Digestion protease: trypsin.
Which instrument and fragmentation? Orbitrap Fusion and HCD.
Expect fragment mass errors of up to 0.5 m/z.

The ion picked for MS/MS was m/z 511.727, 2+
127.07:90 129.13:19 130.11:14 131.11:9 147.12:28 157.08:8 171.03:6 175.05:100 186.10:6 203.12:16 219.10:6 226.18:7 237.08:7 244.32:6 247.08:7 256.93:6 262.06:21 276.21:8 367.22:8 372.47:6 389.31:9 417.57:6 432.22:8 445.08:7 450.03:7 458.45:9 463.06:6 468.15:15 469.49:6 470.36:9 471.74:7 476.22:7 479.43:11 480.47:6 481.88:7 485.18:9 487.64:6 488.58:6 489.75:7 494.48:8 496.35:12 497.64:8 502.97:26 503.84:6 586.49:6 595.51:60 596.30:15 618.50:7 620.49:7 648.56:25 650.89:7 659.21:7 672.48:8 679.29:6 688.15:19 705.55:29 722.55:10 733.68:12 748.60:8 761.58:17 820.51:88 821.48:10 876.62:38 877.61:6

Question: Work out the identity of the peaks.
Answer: y1 +K = 147.12, y2 +E = 276.21, y3 +L = 389.31, y5 +ND = 618.50, y6 +S = 705.55, y7 +D = 820.51, b2 +AM = 203.12, b8 = 876.62, y1-H2O = 129.13, a2 = 175.05, precursor-H2O²⁺ = 502.97, y7 iso1 = 821.48, b8 iso1 = 877.61

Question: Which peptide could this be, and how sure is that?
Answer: AMDSNDLEK (high, 99%)

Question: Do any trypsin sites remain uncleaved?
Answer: Zero.

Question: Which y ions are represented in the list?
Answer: y1, y2, y3, y5, y6 and y7.

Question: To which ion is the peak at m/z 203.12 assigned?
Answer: m/z 203.12 represents b2, namely the first 2 residues (AM), charge 1+.